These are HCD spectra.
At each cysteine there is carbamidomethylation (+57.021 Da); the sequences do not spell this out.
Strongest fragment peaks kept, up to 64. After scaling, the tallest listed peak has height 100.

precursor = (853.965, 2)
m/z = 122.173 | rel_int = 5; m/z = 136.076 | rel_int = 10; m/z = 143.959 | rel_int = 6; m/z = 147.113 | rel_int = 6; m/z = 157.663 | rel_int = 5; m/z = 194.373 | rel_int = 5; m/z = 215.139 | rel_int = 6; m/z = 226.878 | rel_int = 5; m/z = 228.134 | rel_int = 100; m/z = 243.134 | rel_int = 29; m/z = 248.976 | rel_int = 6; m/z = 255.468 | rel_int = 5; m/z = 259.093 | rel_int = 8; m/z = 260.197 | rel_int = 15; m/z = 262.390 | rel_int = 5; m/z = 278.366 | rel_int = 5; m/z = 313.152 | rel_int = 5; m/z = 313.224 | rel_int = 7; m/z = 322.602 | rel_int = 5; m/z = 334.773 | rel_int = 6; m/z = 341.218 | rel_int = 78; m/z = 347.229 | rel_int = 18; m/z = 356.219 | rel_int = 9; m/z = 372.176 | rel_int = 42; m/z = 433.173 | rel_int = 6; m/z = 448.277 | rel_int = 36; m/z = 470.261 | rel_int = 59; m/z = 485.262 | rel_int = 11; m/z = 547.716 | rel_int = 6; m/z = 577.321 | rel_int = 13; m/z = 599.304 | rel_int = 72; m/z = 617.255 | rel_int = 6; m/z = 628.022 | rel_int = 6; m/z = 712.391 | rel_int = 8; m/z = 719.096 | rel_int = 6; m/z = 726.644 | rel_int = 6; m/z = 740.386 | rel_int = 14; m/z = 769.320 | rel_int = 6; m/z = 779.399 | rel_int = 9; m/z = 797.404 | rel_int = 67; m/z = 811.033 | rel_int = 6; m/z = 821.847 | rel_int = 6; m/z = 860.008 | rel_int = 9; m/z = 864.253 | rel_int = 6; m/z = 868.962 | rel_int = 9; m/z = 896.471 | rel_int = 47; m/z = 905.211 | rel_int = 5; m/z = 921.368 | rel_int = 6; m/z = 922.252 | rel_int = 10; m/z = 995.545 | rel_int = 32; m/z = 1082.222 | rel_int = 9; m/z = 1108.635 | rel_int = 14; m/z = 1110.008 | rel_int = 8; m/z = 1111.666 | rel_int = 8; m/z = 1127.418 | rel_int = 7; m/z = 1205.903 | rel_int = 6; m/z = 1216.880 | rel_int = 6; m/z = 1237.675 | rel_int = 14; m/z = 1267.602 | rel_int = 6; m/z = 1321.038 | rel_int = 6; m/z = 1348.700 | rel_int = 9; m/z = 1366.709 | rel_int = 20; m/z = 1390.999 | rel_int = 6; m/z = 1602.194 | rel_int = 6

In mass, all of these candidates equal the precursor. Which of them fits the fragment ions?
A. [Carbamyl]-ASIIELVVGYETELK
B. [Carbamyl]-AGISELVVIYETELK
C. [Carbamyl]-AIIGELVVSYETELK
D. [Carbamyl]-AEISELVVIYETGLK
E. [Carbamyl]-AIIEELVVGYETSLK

The answer is [Carbamyl]-AIIEELVVGYETSLK, option E. Looking at matched b and y ions, we get 2 for A, 2 for B, 6 for C, 2 for D and 17 for E.

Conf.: high
What each peak is: 147.113 y1, 260.197 y2, 347.229 y3, 448.277 y4, 577.321 y5, 740.386 y6, 797.404 y7, 896.471 y8, 995.545 y9, 1108.635 y10, 1237.675 y11, 1366.709 y12, 228.134 b2, 341.218 b3, 470.261 b4, 599.304 b5, 712.391 b6, 779.399 y7-H2O, 1348.700 y12-H2O, 313.224 a3, 215.139 int(IE-CO), 243.134 int(IE), 259.093 int(EE), 356.219 int(IIE), 372.176 int(IEE), 485.262 int(IIEE), 136.076 imm Y